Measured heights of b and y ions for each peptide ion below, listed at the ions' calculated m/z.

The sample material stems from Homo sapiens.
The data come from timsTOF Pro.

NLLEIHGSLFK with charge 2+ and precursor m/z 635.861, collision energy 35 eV
228.134 54% "b2";
294.181 22% "y2";
407.265 13% "y3";
470.261 21% "b4";
494.297 27% "y4";
551.319 100% "y5";
583.345 23% "b5";
688.378 58% "y6";
801.462 43% "y7";
864.457 7% "b8";
930.504 10% "y8";
977.541 6% "b9";
1043.588 44% "y9";
1124.610 27% "b10"

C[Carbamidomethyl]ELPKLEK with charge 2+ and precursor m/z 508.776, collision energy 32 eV
276.155 47% "y2";
290.081 68% "b2";
389.239 61% "y3";
628.312 100% "b5";
727.471 54% "y6";
741.396 56% "b6";
870.439 50% "b7"

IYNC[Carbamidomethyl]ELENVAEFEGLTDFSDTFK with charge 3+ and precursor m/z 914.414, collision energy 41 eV
703.827 96% "y12++";
744.356 56% "y6";
768.349 100% "y13++";
793.355 42% "b6";
859.383 49% "y7";
910.423 86% "y16++";
960.431 8% "y8";
1036.440 36% "b8";
1073.515 30% "y9";
1130.536 59% "y10";
1135.509 95% "b9";
1259.579 48% "y11";
1535.690 21% "y13"

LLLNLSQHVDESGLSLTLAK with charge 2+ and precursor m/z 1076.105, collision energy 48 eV
432.282 100% "y4";
567.386 81% "b5";
632.398 93% "y6";
802.503 45% "y8";
889.535 63% "y9";
919.536 53% "b8";
1018.604 33% "b9";
1133.605 51% "y11";
1133.631 25% "b10";
1232.673 61% "y12";
1369.732 36% "y13"

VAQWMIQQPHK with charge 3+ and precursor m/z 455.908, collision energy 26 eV
284.172 79% "y2";
375.716 84% "y6++";
381.224 89% "y3";
441.237 75% "y7++";
509.283 7% "y4";
534.276 86% "y8++";
616.291 50% "b5";
637.342 100% "y5";
750.426 59% "y6";
881.466 72% "y7";
1067.546 53% "y8"

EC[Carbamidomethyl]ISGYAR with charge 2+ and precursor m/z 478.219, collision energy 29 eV
409.219 40% "y3";
466.241 72% "y4";
553.273 28% "y5";
666.357 100% "y6";
826.388 44% "y7"

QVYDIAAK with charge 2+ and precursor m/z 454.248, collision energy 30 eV
218.150 27% "y2";
289.187 44% "y3";
402.271 30% "y4";
517.298 100% "y5";
680.361 44% "y6";
779.430 27% "y7"

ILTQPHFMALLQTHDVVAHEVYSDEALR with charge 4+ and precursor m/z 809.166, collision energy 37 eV
227.175 71% "b2";
328.223 58% "b3";
359.240 65% "y3";
456.282 78% "b4";
488.283 54% "y4";
603.310 69% "y5";
609.791 88% "y10++";
690.342 43% "y6";
744.378 66% "y13++";
801.892 53% "y14++";
816.440 45% "b14++";
837.462 7% "b7";
853.405 80% "y7";
870.421 59% "y15++";
920.945 58% "y16++";
923.488 19% "b16++";
952.473 83% "y8";
968.502 14% "b8";
973.022 62% "b17++";
984.974 100% "y17++";
1008.540 42% "b18++";
1039.539 26% "b9";
1041.516 97% "y18++";
1081.516 72% "y9";
1133.577 66% "y20++";
1218.575 24% "y10";
1265.708 43% "b11";
1272.631 96% "y22++";
1289.612 20% "y11";
1393.766 38% "b12"

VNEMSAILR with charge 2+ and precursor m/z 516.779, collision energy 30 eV
288.203 59% "y2";
401.287 80% "y3";
472.324 50% "y4";
559.356 100% "y5";
690.397 84% "y6";
819.439 67% "y7";
933.482 55% "y8"

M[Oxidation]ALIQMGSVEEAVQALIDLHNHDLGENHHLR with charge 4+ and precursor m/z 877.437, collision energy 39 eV
332.164 70% "b3";
445.248 100% "b4";
488.260 97% "y8++";
562.321 49% "y4";
573.307 47% "b5";
676.364 56% "y5";
704.347 87% "b6";
761.368 65% "b7";
796.395 19% "y13++";
848.400 82% "b8";
853.909 15% "y14++";
862.428 27% "y7";
910.451 85% "y15++";
947.469 12% "b9";
966.993 78% "y16++";
1002.512 45% "y17++";
1066.541 47% "y18++";
1076.511 76% "b10";
1083.550 40% "b20++";
1090.539 26% "y9";
1116.075 59% "y19++";
1140.572 54% "b21++";
1151.594 49% "y20++";
1205.554 77% "b11";
1216.115 65% "y21++";
1276.591 44% "b12";
1280.636 65% "y22++";
1341.641 46% "y11";
1402.197 43% "y25++"

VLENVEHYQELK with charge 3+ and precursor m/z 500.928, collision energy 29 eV
260.197 90% "y2";
389.239 49% "y3";
517.298 91% "y4";
580.291 76% "y9++";
644.812 100% "y10++";
680.361 95% "y5";
684.356 55% "b6";
701.354 61% "y11++";
817.420 60% "y6";
821.415 59% "b7";
946.463 9% "y7";
1045.531 18% "y8";
1159.574 71% "y9"

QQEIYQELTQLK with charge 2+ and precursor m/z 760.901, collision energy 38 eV
257.124 86% "b2";
386.167 100% "b3";
388.255 54% "y3";
489.303 77% "y4";
602.387 46% "y5";
731.430 46% "y6";
859.488 93% "y7";
1022.552 78% "y8";
1135.636 77% "y9";
1264.678 77% "y10"

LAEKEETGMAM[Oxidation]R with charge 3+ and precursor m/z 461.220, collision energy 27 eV
524.232 50% "y4";
571.309 33% "b5";
581.253 9% "y5";
634.784 100% "y11++";
801.399 48% "b7";
811.344 67% "y7";
940.386 67% "y8"

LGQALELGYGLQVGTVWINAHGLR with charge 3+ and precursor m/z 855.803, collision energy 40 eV
299.171 33% "b3";
345.224 46% "y3";
370.208 56% "b4";
482.283 12% "y4";
483.767 100% "y8++";
553.320 59% "y5";
612.335 57% "b6";
612.336 49% "y11++";
667.363 24% "y6";
725.419 86% "b7";
780.448 34% "y7";
782.441 30% "b8";
782.441 38% "y14++";
810.952 57% "y15++";
892.484 55% "y16++";
920.995 47% "y17++";
945.504 39% "b9";
966.527 40% "y8";
977.536 76% "y18++";
1002.525 47% "b10";
1042.058 57% "y19++";
1065.595 63% "y9";
1098.600 50% "y20++";
1115.609 73% "b11";
1166.643 43% "y10";
1223.664 80% "y11";
1226.658 65% "y23++";
1243.668 57% "b12";
1322.733 22% "y12";
1450.791 25% "y13";
1500.806 47% "b15"